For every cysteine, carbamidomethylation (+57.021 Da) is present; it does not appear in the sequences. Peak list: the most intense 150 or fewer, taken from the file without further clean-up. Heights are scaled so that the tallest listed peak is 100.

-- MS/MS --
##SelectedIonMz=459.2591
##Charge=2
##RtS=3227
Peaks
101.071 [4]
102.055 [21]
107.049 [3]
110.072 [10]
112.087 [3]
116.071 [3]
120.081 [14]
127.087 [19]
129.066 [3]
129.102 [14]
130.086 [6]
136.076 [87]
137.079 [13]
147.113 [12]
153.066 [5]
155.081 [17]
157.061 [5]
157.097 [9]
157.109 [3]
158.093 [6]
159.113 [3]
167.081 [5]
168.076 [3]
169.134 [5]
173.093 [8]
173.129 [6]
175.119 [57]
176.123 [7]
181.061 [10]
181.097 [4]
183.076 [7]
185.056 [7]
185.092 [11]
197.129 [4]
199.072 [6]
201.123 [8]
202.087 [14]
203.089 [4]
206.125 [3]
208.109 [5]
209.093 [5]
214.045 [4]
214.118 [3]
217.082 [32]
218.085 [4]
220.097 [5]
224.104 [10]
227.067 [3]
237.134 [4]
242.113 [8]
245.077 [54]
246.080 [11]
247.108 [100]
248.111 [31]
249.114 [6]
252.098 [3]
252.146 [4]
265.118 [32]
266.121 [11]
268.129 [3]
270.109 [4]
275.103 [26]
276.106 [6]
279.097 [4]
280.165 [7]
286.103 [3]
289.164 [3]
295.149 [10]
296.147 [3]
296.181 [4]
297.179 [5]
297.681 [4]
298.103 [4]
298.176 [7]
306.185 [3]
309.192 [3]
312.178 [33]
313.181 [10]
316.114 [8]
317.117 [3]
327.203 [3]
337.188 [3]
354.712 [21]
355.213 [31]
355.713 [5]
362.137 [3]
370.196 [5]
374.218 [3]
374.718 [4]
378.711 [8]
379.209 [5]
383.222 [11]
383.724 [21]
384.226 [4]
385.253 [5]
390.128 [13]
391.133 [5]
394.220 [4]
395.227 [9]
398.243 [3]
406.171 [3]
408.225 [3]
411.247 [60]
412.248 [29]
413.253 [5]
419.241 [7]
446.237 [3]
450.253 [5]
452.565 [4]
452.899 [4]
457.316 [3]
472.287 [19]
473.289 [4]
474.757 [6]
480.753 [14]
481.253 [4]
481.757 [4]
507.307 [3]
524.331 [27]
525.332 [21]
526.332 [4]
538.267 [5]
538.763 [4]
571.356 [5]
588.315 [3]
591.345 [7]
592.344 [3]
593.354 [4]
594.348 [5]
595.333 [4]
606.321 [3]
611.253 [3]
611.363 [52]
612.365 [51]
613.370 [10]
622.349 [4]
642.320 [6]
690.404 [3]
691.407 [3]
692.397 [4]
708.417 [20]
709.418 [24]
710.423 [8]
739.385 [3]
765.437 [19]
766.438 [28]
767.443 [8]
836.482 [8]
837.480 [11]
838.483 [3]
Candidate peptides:
1. QPTPVTFK (90%)
Chemical formula: C43H68N10O12 | Protein match: Uncharacterized protein (DPMN_186528, A0A9D4DNF8) | Residues: 252-259
Peak assignments: 129.102: y1-H2O | 120.081: Imm-F | 147.113: y1 | 395.227: y3 | 591.345: y5 | 130.086: y1-NH3 | 209.093: b2-NH3 | 208.109: b2-H2O | 450.253: prec-H2O^2 | 692.397: y6 | 101.071: a1 | 296.181: y5^2 | 592.344: y5+i | 606.321: b6-H2O

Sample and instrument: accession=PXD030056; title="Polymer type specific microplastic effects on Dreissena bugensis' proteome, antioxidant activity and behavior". Organism: Dreissena rostriformis bugensis. Sample conditions: material: digestive gland. The sample was digested using trypsin. Instrument used: Q Exactive HF-X.